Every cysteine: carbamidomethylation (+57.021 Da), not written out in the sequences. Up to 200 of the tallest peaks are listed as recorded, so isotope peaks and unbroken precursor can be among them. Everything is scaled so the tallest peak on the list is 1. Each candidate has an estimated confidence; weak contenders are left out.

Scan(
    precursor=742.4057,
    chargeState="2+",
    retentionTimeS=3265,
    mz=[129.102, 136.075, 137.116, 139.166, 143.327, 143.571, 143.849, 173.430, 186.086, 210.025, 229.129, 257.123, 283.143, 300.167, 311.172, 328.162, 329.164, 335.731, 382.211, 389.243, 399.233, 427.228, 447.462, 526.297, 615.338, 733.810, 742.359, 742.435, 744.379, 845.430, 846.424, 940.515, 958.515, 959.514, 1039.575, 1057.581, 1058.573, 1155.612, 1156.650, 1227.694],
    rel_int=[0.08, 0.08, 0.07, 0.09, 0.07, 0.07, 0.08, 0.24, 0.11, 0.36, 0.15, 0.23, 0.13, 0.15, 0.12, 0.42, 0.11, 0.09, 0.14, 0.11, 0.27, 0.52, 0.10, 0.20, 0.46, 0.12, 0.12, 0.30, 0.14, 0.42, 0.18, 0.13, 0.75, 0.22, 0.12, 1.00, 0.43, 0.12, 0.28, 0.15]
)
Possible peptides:
1. AGGAAVVITEPEHTK[+4.0251]: 99%
Modified residues: a SILAC label on K15; Chemical formula: C64H102[2H]4N18O22; Calculated monoisotopic mass: 1482.7980 Da; Mass error: -0.8 ppm; Bonds covered: 9 of 14; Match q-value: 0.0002; Source protein: Protein RCC2 (RCC2, Q9P258); Position in protein: 78-92; Precursor neutral mass: 1482.797 Da
Fragment annotation:
186.09 → b3
229.13 → a4
257.12 → b4
300.17 → a5
328.16 → b5
329.16 → b5 13C
389.24 → y3
399.23 → a6
427.23 → b6
526.30 → b7
615.34 → y5
744.38 → y6
845.43 → y7
958.52 → y8
959.51 → y8 13C
1039.58 → y9-H2O
1057.58 → y9
1156.65 → y10
1227.69 → y11

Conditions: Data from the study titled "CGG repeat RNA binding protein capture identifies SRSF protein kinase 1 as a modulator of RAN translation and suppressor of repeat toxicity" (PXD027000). The origin of the sample is Homo sapiens. Sample details: strain: HEK293T; material: cells; extract: FLAG pull-down of PP7-tagged RNA. Protein digestion was performed with trypsin. Instrument = Orbitrap Fusion; fragmentation = HCD.